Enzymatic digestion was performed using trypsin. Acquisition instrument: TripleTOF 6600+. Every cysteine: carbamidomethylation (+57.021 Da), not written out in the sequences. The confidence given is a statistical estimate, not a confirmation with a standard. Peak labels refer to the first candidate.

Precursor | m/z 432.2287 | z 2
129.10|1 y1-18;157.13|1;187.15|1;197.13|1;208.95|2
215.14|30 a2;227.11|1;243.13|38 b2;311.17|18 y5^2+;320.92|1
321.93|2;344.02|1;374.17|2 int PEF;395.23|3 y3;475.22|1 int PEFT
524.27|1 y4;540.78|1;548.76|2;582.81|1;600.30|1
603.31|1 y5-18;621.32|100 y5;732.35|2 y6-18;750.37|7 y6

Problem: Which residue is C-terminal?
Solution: Lysine, i.e. K.

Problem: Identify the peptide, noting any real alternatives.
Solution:
#1 LEPEFTK (prob. 0.95)

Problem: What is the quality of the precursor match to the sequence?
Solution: The theoretical value, m/z 432.2291, yields a relative error of -0.9 ppm.